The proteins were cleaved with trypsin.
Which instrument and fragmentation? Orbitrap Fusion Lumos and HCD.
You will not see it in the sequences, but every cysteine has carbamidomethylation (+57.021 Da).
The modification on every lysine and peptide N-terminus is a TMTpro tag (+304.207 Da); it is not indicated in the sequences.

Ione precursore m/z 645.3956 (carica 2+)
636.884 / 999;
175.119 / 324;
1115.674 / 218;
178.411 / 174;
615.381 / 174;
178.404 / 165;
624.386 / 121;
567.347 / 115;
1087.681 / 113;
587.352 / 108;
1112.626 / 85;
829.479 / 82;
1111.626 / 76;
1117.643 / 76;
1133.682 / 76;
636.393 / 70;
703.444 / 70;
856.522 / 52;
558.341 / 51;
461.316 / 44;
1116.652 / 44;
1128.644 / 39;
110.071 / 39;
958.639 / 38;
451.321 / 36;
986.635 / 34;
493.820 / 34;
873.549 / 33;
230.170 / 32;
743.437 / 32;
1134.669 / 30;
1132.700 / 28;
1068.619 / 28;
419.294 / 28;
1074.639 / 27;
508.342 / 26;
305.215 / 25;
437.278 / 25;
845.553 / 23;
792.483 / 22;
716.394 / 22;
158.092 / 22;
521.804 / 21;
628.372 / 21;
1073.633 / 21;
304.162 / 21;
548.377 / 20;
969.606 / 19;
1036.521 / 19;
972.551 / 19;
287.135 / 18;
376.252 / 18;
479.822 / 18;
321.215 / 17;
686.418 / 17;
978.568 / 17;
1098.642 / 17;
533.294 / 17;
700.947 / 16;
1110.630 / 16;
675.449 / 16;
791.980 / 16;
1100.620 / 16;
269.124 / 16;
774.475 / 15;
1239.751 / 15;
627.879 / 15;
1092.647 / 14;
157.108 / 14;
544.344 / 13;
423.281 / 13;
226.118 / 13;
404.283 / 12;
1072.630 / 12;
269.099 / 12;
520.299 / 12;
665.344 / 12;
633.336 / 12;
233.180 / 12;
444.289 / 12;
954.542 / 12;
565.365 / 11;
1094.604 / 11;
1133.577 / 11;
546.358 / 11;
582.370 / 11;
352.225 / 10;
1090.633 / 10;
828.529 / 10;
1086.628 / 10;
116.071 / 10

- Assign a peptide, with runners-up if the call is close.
  RIEGLIER
Confidence: high, 99%
Other contenders: none found

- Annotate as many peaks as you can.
  175.119  y1
304.162  y2
587.352  y5
716.394  y6
829.479  y7
461.316  b1
703.444  b3
873.549  b5
437.278  b5(2+)
986.635  b6
493.820  b6(2+)
1115.674  b7
558.341  b7(2+)
157.108  y1-H2O
158.092  y1-NH3
287.135  y2-NH3
686.418  b3-NH3
743.437  b4-NH3
856.522  b5-NH3
969.606  b6-NH3
1098.642  b7-NH3
675.449  a3
845.553  a5
958.639  a6
1087.681  a7
636.393  precursor-H2O(2+)
636.884  precursor-NH3(2+)
305.215  whole tag

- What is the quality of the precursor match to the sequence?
  We calculate m/z 645.3967, so the error is -1.6 ppm.

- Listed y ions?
  y1, y2, y5, y6 and y7.

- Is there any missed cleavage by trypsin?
  Cleavage was missed after R1, for a total of 1.

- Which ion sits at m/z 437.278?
  Ion: b5(2+). m/z: 437.278. Corresponds to the first 5 residues (RIEGL), charge 2+.